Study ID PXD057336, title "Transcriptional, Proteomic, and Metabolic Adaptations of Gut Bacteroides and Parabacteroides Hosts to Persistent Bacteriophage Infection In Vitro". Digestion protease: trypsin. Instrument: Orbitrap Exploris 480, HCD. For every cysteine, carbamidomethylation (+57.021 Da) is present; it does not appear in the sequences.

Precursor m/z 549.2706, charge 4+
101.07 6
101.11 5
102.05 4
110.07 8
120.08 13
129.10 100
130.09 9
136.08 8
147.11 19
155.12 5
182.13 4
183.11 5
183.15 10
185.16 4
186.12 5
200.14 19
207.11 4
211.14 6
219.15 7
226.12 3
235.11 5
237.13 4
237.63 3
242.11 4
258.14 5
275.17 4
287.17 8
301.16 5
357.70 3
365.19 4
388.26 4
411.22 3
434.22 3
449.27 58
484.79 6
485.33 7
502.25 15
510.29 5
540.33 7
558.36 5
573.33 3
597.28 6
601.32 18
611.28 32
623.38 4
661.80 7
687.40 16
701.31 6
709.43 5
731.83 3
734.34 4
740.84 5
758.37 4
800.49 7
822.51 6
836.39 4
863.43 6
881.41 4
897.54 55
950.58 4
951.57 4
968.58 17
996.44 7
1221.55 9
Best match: VHHGAVLGTTPQDFHYTGEK (99%)
Modifications: none
Formula: C98H144N28O30
Calculated mass: 2193.0603 Da
Intensity explained: 48%
Cleavages seen: 12 of 19
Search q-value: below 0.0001
Measured neutral mass: 2193.053 Da
Fragment assignments: 129.10 [y1-H2O], 611.28 [y10^2], 147.11 [y1], 601.32 [b6], 502.25 [b5], 120.08 [F immonium], 1221.55 [y10], 130.09 [y1-NH3], 136.08 [Y immonium], 110.07 [H immonium], 661.80 [y11^2], 996.44 [y8], 101.07 [Q immonium], 597.28 [y5], 258.14 [y2-H2O], 740.84 [y13^2], 301.16 [b6^2], 101.11 [K immonium], 881.41 [y7], 102.05 [E immonium], 734.34 [y6], 237.13 [b2], 365.19 [internal-HGAV], 434.22 [y4], 731.83 [y13-H2O^2], 357.70 [b7^2]